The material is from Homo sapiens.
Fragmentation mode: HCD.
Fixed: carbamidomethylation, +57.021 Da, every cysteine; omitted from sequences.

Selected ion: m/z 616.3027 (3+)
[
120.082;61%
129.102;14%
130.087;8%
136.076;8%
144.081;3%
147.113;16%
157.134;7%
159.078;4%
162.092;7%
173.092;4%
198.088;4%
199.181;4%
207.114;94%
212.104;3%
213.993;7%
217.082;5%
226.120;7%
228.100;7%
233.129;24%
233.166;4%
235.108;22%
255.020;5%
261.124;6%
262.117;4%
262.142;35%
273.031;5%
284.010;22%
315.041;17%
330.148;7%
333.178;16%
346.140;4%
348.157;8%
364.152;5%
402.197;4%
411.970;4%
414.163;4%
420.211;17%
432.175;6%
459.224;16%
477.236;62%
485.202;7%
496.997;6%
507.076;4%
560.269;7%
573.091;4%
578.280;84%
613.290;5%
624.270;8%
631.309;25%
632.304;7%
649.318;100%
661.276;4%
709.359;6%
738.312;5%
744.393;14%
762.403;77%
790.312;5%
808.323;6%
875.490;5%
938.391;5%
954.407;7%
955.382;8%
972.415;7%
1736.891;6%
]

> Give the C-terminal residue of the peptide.
Lysine, written K.

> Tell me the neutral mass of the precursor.
The m/z less the proton mass (1.00728), all multiplied by 3, is 1845.886 Da.

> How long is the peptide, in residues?
Residues: 17.

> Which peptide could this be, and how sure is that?
1) SFNPYSEFILATGSADK (0.99)

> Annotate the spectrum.
120.082 = immonium F; 129.102 = y1-H2O; 130.087 = y1-NH3; 136.076 = immonium Y; 147.113 = y1; 159.078 = internal TG; 173.092 = internal AT; 207.114 = a2; 212.104 = internal NP; 217.082 = internal SE; 233.129 = internal PY-CO; 235.108 = b2; 261.124 = internal PY; 262.142 = y2; 330.148 = internal PYS-H2O; 333.178 = y3; 346.140 = internal SEF-H2O; 348.157 = internal PYS; 364.152 = internal SEF; 402.197 = y4-H2O; 420.211 = y4; 459.224 = y5-H2O; 477.236 = y5; 560.269 = y6-H2O; 578.280 = y6; 624.270 = internal PYSEF; 631.309 = y7-H2O; 649.318 = y7; 744.393 = y8-H2O; 762.403 = y8; 808.323 = b7-NH3; 875.490 = y9; 954.407 = b8-H2O; 955.382 = b8-NH3; 972.415 = b8